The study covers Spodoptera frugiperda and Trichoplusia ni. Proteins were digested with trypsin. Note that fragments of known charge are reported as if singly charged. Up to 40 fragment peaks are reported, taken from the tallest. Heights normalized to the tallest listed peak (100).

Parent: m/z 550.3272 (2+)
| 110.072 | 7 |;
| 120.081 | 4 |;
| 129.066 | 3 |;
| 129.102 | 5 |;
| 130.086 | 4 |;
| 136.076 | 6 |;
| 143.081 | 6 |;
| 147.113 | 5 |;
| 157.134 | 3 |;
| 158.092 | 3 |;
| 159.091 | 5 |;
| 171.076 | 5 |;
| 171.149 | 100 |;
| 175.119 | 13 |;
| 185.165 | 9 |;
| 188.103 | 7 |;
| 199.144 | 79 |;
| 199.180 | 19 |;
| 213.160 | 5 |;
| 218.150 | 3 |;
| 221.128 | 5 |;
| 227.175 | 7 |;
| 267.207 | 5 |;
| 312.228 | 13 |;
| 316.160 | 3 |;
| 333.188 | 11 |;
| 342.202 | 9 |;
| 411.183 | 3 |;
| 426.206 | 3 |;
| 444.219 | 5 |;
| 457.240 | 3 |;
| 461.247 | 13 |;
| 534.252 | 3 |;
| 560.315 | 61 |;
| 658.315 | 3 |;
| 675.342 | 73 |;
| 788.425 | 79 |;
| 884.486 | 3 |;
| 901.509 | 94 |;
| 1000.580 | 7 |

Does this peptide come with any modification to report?
Negative.

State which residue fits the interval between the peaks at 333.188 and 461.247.
The gap amounts to 128.059; the matching residue is glutamine (Q) at residue mass 128.059.

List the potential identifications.
1. VVILDVQGTR - 0.99

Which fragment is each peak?
mz,ion
175.12,y(1)
333.19,y(3)
461.25,y(4)
560.32,y(5)
675.34,y(6)
788.43,y(7)
901.51,y(8)
1000.58,y(9)
199.14,b(2)
312.23,b(3)
158.09,y(1)-NH3
316.16,y(3)-NH3
444.22,y(4)-NH3
658.32,y(6)-NH3
884.49,y(8)-NH3
171.15,a(2)
185.17,internal VI-CO
199.18,internal IL-CO
213.16,internal VI
227.18,internal IL
342.20,internal ILD